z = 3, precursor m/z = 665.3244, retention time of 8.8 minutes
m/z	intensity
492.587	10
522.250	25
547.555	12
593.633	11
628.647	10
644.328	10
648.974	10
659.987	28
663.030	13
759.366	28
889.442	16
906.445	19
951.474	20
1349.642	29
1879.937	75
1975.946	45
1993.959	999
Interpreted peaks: {"759.366": "y6+", "906.445": "y7+ +F", "522.250": "y8++ +H", "889.442": "y15++", "951.474": "b9+", "1349.642": "b12+ +HFN", "1993.959": "parent+"}
First choice: DTGTKTAYLHFNENVQR [0.90]
Calculated mass: 1992.9654 Da; Precursor mass error: -7.0 ppm; Explained intensity: 84%; Bond coverage: 5 of 16; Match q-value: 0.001; Termini: one end was not made by the enzyme; Order not fixed by the main ion series: D1-T2, G3-L9, E13-R17

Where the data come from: The proteins were cleaved with trypsin. Fragmentation was carried out by CID, with timsTOF Pro as the instrument.